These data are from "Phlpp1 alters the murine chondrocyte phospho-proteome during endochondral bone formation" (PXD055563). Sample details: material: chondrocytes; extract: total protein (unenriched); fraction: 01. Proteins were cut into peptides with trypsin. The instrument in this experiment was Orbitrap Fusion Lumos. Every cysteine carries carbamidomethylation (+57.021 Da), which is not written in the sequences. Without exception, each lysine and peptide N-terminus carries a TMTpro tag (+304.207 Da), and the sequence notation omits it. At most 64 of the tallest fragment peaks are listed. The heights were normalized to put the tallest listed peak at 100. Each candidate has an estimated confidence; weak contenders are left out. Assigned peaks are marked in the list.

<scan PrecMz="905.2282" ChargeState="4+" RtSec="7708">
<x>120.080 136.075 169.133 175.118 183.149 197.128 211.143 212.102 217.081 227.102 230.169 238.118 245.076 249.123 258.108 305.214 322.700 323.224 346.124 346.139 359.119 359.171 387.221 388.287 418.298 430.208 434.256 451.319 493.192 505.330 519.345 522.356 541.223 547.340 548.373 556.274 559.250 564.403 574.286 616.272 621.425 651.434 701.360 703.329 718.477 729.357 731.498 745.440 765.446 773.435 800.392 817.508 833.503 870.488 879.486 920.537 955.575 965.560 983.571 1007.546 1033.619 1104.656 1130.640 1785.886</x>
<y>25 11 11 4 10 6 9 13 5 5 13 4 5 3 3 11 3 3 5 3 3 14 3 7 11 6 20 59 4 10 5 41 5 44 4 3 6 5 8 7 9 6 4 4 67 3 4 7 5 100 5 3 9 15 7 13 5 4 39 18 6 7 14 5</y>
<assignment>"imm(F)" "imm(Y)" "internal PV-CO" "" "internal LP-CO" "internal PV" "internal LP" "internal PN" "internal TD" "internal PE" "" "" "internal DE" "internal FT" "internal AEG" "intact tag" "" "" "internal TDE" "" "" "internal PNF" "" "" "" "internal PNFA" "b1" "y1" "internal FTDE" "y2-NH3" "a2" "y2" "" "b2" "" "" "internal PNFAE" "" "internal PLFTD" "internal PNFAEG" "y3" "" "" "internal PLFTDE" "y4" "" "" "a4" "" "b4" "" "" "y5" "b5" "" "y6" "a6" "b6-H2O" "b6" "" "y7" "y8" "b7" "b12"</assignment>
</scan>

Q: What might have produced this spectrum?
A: ELPEPLFTDEFYPNFAEGIALSDPVAK (prob. 99%)

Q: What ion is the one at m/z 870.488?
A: The peak at m/z 870.488 is assigned to b5, which represents the first 5 residues (ELPEP), charge 1+.